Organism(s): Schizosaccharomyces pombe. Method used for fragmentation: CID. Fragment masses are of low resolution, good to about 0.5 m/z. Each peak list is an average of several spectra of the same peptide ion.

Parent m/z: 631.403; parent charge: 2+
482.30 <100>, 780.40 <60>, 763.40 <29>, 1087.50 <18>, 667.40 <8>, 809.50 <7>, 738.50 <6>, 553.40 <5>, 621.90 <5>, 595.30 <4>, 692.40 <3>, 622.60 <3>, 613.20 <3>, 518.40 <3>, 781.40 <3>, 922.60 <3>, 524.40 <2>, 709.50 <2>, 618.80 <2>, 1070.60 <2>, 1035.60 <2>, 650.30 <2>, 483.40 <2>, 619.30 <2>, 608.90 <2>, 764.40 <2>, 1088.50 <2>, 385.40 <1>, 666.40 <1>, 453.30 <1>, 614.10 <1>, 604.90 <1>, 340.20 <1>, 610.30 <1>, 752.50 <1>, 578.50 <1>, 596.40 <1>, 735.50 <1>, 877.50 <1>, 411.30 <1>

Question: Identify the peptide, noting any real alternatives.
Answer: LILIAANAPPLR (confidence 99%)

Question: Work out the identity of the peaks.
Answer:
- 482.30: y(4)
- 483.40: y(4) M+1
- 518.40: y(10)(2+)
- 524.40: b(5)
- 553.40: y(5)
- 595.30: b(6)
- 596.40: b(6) M+1
- 622.60: prec-H2O(2+)
- 667.40: y(6)
- 692.40: b(7)-NH3
- 709.50: b(7)
- 738.50: y(7)
- 763.40: b(8)-NH3
- 764.40: b(8)-NH3 M+1
- 780.40: b(8)
- 781.40: b(8) M+1
- 809.50: y(8)
- 922.60: y(9)

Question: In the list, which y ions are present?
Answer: y4, y5, y6, y7, y8, y9 and y10.

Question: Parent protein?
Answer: Large ribosomal subunit protein eL30B (rpl3002, Q9UTP0), residues 55 to 66.

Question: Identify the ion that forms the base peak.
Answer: m/z 482.30 corresponds to y(4), i.e. the last 4 residues (PPLR), charge 1+.